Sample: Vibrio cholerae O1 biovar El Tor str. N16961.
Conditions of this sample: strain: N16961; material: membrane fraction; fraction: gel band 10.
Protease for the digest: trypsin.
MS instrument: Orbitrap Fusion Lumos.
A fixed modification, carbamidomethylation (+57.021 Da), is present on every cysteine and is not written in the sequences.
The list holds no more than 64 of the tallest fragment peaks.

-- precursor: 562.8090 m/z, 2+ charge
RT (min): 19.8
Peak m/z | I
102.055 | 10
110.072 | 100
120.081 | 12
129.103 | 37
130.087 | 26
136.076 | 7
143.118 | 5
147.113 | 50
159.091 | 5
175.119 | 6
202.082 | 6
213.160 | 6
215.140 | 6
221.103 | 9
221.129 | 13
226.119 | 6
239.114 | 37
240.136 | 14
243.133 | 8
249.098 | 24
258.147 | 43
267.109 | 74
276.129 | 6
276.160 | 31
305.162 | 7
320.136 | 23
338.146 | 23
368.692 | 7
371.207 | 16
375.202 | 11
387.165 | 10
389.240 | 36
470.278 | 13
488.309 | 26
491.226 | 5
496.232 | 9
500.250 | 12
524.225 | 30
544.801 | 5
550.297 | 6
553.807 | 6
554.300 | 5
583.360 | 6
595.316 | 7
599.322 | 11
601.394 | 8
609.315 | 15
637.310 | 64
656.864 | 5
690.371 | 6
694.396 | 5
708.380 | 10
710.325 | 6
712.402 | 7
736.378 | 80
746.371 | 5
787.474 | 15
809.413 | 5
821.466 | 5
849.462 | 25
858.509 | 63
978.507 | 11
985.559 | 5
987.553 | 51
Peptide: HEAWIVLEK (prob. 99%)
Modified residues: none; Molecular formula: C53H81N13O14; Mass error: +0.8 ppm; Share of listed intensity explained: 82%; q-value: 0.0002; Source protein: 30S ribosomal protein S1 (VC_1915, Q9KQT3); Position in protein: 92-100; Precursor neutral mass: 1123.603 Da; Residues whose order the peaks leave open: none
Identified fragments: 147.113 y1+, 389.240 y3+, 488.309 y4+, 601.394 y5+, 787.474 y6+, 858.509 y7+, 987.553 y8+, 267.109 b2+, 338.146 b3+, 524.225 b4+, 637.310 b5+, 736.378 b6+, 368.692 b6++, 849.462 b7+, 978.507 b8+, 129.103 y1-H2O+, 130.087 y1-NH3+, 258.147 y2-H2O+, 249.098 b2-H2O+, 320.136 b3-H2O+, 239.114 a2+, 496.232 a4+, 609.315 a5+, 708.380 a6+, 821.466 a7+, 553.807 parent-H2O++, 554.300 parent-NH3++, 213.160 int(IV), 215.140 int(LE-CO), 243.133 int(LE), 371.207 int(AWI), 387.165 int(EAW), 470.278 int(AWIV), 500.250 int(EAWI), 102.055 imm(E), 110.072 imm(H), 159.091 imm(W)